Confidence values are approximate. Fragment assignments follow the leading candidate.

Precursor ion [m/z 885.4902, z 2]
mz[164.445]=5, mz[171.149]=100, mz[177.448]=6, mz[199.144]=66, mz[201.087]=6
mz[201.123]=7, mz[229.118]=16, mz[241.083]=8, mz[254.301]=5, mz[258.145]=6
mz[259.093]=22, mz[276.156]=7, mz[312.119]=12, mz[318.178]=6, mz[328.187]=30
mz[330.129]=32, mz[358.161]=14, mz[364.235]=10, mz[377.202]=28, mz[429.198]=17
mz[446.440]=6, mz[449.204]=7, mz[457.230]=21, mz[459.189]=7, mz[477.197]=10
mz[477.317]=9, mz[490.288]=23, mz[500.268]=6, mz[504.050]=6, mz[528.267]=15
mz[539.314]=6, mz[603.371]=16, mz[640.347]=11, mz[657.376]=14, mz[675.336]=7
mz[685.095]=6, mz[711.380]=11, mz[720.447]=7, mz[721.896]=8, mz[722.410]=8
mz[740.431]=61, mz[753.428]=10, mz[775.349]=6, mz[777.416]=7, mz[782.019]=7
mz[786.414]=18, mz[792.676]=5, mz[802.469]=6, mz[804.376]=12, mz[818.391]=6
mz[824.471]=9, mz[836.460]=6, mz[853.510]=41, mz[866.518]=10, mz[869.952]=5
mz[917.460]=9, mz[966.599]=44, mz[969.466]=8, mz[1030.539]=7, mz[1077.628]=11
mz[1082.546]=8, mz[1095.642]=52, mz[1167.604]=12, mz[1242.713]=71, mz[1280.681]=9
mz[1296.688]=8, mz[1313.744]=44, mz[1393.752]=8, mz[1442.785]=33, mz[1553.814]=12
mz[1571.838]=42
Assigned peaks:
a2 171.149
b2 199.144
internal EA 201.087
internal VE-CO 201.123
internal VE 229.118
internal EE-H2O 241.083
y2-H2O 258.145
internal EE 259.093
y2 276.156
internal EEA-H2O 312.119
b3 328.187
internal EEA 330.129
internal VEE 358.161
internal IIH 364.235
y3 377.202
internal VEEA 429.198
b4 457.230
internal EEAF 477.197
internal IIHL 477.317
y4 490.288
a5 500.268
b5 528.267
y9-H2O(2+) 539.314
y5 603.371
y11(2+) 657.376
b6 675.336
y12(2+) 721.896
y6 740.431
y13-H2O(2+) 777.416
y13(2+) 786.414
b7 804.376
y7 853.510
b8 917.460
y8 966.599
b9 1030.539
y9-H2O 1077.628
y9 1095.642
b10 1167.604
y10 1242.713
b11 1280.681
y11 1313.744
y12 1442.785
y13-H2O 1553.814
y13 1571.838
Proposed peptide: VVEEAFEIIHLLTEK
Confidence in the match: 99%
Modified residues: none
Elemental formula: C82H132N18O25
Error: +2.7 ppm
Cleavages seen: 12 of 14
Protein: Small ribosomal subunit protein uS7 (EHI_126110, C4LVZ6)
Location: 93-107
Observed mass: 1768.966 Da

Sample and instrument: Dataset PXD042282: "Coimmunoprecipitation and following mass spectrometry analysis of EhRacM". In terms of species, the sample is from Entamoeba histolytica HM-1:IMSS. Sample details: strain: HM-1:IMSS; material: trophozoites; genotype: HA-EhRacM overexpression; treatment: DSP crosslinking; medium: BIS medium; extract: anti-HA co-immunoprecipitation eluate. The proteins had been digested by trypsin. Source instrument: Orbitrap Fusion Lumos.